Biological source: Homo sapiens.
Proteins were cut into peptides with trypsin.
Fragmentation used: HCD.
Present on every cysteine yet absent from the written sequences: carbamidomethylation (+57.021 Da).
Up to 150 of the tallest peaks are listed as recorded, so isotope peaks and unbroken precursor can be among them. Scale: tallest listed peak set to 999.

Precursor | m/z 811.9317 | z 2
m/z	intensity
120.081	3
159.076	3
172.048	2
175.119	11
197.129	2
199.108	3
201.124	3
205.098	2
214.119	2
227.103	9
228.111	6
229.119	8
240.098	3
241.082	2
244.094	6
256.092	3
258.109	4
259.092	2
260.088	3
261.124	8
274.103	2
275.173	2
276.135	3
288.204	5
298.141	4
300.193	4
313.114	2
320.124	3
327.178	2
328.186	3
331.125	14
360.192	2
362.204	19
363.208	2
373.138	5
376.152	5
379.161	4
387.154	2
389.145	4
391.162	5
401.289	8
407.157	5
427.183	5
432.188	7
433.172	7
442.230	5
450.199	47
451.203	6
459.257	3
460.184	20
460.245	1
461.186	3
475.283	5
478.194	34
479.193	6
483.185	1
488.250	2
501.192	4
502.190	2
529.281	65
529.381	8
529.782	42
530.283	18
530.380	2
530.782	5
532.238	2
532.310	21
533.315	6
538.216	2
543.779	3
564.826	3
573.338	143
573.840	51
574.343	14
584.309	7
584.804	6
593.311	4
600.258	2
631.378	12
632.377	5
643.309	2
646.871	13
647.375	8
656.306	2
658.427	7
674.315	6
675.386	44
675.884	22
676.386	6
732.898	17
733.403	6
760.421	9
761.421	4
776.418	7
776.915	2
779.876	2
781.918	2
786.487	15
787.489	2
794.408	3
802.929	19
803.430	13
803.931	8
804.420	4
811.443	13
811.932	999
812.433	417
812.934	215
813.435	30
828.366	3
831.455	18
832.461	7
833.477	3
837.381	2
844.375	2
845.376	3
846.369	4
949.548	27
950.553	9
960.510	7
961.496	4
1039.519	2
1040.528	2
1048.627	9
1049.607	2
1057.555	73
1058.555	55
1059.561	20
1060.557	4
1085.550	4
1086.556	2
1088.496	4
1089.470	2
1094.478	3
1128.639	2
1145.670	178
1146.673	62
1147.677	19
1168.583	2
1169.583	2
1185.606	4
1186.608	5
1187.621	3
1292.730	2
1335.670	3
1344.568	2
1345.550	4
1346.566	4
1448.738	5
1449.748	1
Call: ASDGFPVYQEKIIR (0.99)
PTMs: none; Molecular formula: C74H115N19O22; Monoisotopic mass: 1621.8464 Da; Precursor error: +1.5 ppm; Source protein: Ankyrin repeat and MYND domain-containing protein 2 (ANKMY2, Q8IV38); Location: 255-268; Taxon: Homo sapiens; Observed mass: 1621.849 Da; Residues the ladder does not order: none
Labelled peaks: 811.932 -> precursor^2+, 812.433 -> precursor^2+ isotope, 812.934 -> precursor^2+ 2nd isotope, 1145.670 -> y_9, 573.338 -> y_9^2+, 1146.673 -> y_9 isotope, 573.840 -> y_9^2+ isotope, 450.199 -> a_5, 675.386 -> y_11^2+, 478.194 -> b_5, 813.435 -> precursor^2+ 3rd isotope, 949.548 -> y_7, 675.884 -> y_11^2+ isotope, 460.184 -> b_5-H2O, 802.929 -> precursor-H2O^2+, 1147.677 -> y_9 2nd isotope, 732.898 -> y_12^2+, 786.487 -> y_6, 574.343 -> y_9^2+ 2nd isotope, 331.125 -> b_4, 803.430 -> precursor-H2O^2+ isotope, 646.871 -> y_10^2+, 175.119 -> y_1, 1048.627 -> y_8, 950.553 -> y_7 isotope, 401.289 -> y_3, 529.381 -> y_4, 803.931 -> precursor-H2O^2+ 2nd isotope, 647.375 -> y_10^2+ isotope, 776.418 -> y_13^2+, 658.427 -> y_5, 676.386 -> y_11^2+ 2nd isotope, 451.203 -> a_5 isotope, 479.193 -> b_5 isotope, 733.403 -> y_12^2+ isotope, 674.315 -> b_7, 1448.738 -> b_13, 288.204 -> y_2, 407.157 -> internal-SDGF, 475.283 -> y_7^2+, 258.109 -> internal-QE, 1335.670 -> b_12, 320.124 -> internal-DGF, 240.098 -> internal-QE-H2O, 260.088 -> internal-SDG, 564.826 -> y_9-NH3^2+, 461.186 -> b_5-H2O isotope, 159.076 -> b_2, 256.092 -> b_3-H2O, 120.081 -> imm. F, 1094.478 -> b_10, 205.098 -> internal-GF, 1128.639 -> y_9-NH3, 1292.730 -> y_10, 488.250 -> internal-PVYQ, 197.129 -> internal-PV, 360.192 -> internal-PVY, 787.489 -> y_6 isotope, 776.915 -> y_13^2+ isotope, 274.103 -> b_3, 530.380 -> y_4 isotope, 656.306 -> b_7-H2O, 313.114 -> b_4-H2O, 837.381 -> b_8, 1449.748 -> b_13 isotope